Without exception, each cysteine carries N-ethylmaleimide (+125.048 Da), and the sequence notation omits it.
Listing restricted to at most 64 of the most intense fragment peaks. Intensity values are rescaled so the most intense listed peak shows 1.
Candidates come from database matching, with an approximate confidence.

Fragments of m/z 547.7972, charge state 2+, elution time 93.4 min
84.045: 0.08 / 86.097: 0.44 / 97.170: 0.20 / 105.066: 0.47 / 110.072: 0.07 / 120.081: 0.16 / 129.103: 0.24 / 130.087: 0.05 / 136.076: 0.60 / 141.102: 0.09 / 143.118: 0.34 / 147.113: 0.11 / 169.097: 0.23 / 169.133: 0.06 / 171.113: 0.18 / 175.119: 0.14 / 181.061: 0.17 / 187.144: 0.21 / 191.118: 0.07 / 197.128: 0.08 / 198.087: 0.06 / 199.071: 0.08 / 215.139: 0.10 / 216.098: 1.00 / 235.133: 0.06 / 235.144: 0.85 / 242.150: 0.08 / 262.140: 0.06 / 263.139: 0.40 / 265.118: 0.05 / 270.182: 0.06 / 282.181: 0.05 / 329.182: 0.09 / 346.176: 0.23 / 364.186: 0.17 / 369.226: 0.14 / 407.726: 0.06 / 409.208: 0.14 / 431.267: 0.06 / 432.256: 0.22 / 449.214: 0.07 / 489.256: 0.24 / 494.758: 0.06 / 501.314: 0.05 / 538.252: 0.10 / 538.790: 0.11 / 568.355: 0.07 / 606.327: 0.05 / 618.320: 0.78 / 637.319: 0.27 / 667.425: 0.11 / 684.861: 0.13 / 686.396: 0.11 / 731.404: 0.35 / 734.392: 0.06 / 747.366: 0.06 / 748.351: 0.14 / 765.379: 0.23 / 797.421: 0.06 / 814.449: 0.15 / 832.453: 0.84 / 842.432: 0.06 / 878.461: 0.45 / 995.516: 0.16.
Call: VYTIADSVAR (prob. 99%)
Elemental formula: C48H79N13O16
Backbone bonds with an ion: 6 of 9
From protein: leucine--tRNA ligase (LeuRS-m, Q9VZ82)
Residues whose order the peaks leave open: A5-D6, S7-A9
Assignments: 86.097: imm L/I, 136.076: imm Y, 143.118: internal VA-CO, 171.113: internal VA, 175.119: y1, 187.144: internal TI-CO, 197.128: internal TI-H2O, 215.139: internal TI, 235.144: a2, 263.139: b2, 265.118: internal YT, 346.176: b3-H2O, 364.186: b3, 407.726: y8-H2O²⁺, 432.256: y4, 489.256: y9-H2O²⁺, 538.790: prec-H2O²⁺, 618.320: y6, 731.404: y7, 814.449: y8-H2O, 832.453: y8, 995.516: y9
Likely interfering peptide: SQIQVEFDK/2 at m/z 547.28, with 147.113: y1, 216.098: b2, 262.140: y2, 329.182: b3, 409.208: y3, 538.252: y4, 637.319: y5, 765.379: y6, 878.461: y7

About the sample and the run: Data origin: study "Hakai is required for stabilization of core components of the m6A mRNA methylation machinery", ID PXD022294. Sample: Drosophila melanogaster. Sample details: strain: S2R+; material: cells; genotype: control knockdown (lacZ dsRNA). The protein sample was treated with trypsin for digestion. Fragmentation by HCD; spectra measured on Q Exactive Plus.